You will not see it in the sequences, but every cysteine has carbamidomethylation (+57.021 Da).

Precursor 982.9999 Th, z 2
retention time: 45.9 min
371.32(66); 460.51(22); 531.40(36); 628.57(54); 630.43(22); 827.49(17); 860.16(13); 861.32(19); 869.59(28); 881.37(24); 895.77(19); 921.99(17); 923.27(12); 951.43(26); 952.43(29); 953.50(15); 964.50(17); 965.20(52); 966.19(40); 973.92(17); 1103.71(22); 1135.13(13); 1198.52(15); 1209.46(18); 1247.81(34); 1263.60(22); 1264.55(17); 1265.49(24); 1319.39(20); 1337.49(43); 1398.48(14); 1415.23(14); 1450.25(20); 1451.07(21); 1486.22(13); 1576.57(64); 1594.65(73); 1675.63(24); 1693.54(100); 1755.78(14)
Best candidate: DSLETTAGSYALQGSIVPR (confidence 0.90)
Modifications: none
Cleavages seen: 6 of 18
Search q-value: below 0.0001
Neutral mass: 1963.985 Da
What each peak is:
371.32(66) y_3; 460.51(22) n/a; 531.40(36) n/a; 628.57(54) y_6; 630.43(22) n/a; 827.49(17) n/a; 860.16(13) n/a; 861.32(19) n/a; 869.59(28) y_8; 881.37(24) n/a; 895.77(19) n/a; 921.99(17) n/a; 923.27(12) n/a; 951.43(26) n/a; 952.43(29) n/a; 953.50(15) n/a; 964.50(17) n/a; 965.20(52) n/a; 966.19(40) n/a; 973.92(17) parent-H2O 2+; 1103.71(22) y_10; 1135.13(13) n/a; 1198.52(15) n/a; 1209.46(18) b_12; 1247.81(34) y_12; 1263.60(22) n/a; 1264.55(17) n/a; 1265.49(24) n/a; 1319.39(20) n/a; 1337.49(43) b_13; 1398.48(14) n/a; 1415.23(14) n/a; 1450.25(20) n/a; 1451.07(21) n/a; 1486.22(13) n/a; 1576.57(64) n/a; 1594.65(73) b_16; 1675.63(24) n/a; 1693.54(100) n/a; 1755.78(14) n/a

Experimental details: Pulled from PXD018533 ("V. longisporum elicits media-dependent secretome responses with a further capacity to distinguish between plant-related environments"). Species of origin: Verticillium longisporum. Experimental condition: strain: Vl43; material: culture supernatant (exoproteome); medium: simulated xylem medium; time: 4 days in test medium after 4 days pre-culture. Cleavage enzyme: trypsin. The spectra come from LTQ Orbitrap Velos, and fragmentation was by CID. MS2 resolution: low (0.5 m/z tolerance).